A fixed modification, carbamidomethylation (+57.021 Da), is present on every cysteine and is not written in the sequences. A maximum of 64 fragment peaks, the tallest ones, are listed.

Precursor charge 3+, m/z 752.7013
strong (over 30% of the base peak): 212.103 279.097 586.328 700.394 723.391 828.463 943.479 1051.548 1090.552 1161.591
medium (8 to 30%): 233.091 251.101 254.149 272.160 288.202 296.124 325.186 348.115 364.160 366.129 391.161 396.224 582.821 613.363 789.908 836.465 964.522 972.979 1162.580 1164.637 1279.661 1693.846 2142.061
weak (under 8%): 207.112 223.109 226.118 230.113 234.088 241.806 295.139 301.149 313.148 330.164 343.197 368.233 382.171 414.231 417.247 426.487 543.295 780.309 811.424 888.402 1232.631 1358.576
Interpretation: NPTSYDGELDLSQLHPNTVR
Est. probability: 0.99
Modifications: none
Molecular formula: C96H150N28O35
Precursor error: +0.1 ppm
Share of listed intensity explained: 40%
Bonds covered: 12 of 19
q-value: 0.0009
Neutral mass: 2255.082 Da
Residues the ladder does not order: S4-Y5, G7-L9, P16-R20
Annotation: y5 586.328, y6 723.391, b2 212.103, y9 1051.548, internal SYD-H2O 348.115, y7 836.465, internal SYD 366.129, y15 1693.846, y11 1279.661, y19 2142.061, y8 964.522, b3-NH3 296.124, y10 1164.637, y14^2 789.908, y10^2 582.821, b3-H2O 295.139, b3 313.148, b4-H2O 382.171

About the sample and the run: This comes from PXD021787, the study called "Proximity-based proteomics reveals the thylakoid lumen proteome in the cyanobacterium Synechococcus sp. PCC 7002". The study covers Synechococcus sp. and Picosynechococcus sp. PCC 7002. The sample: strain: PCC 7002; material: cells; medium: A+ medium, 37 °C, continuous light; treatment: biotin-phenol 2.5 mM 30 min then H2O2 10 mM 1 min (APEX2 labelling); extract: streptavidin enrichment of biotinylated proteins, on-bead trypsin digest. The protease used was trypsin. The data come from Q Exactive HF-X. Fragments with a clear isotope pattern were recalculated as singly charged ions.